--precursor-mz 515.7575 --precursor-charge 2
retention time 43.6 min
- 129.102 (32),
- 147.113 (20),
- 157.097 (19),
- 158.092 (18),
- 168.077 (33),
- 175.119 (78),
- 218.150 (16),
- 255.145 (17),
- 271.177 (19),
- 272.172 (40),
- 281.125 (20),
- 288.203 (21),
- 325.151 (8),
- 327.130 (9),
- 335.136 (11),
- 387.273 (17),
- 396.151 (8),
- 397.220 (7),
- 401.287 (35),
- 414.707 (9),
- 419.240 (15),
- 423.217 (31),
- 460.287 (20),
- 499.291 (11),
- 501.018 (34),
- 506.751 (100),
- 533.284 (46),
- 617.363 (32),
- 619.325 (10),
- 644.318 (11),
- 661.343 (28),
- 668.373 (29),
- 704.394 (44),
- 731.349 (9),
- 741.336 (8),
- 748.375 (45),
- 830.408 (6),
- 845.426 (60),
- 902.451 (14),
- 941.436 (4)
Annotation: 175.119 (y1), 272.172 (y2), 419.240 (y3), 533.284 (y4), 661.343 (y5), 748.375 (y6), 845.426 (y7), 423.217 (y7++), 902.451 (y8), 644.318 (y5-NH3), 731.349 (y6-NH3), 414.707 (y7-NH3++), 168.077 (b2-H2O), 741.336 (b7-H2O), 158.092 (a2), 255.145 (a3), 506.751 (precursor-H2O++)
Leading candidate: QGPSQNFPR
Certainty: 99%
Could also be: n/a
Calculated mass: 1029.4992 Da; Precursor error: +1.2 ppm; Explained intensity: 57%; Protein's organism: Homo sapiens; Measured neutral mass: 1029.500 Da; Order not shown by the fragments: none

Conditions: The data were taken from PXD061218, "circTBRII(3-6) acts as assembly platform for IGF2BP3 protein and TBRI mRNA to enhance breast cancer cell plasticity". The biological source of the sample is Homo sapiens. Sample details: strain: MDA-MB-231; material: cell lysate; extract: RNA pull-down with biotinylated antisense probe, on-bead tryptic digest. Digestion of the proteins employed trypsin. The measurements used Orbitrap Exploris 480 as the mass spectrometer and HCD for fragmentation.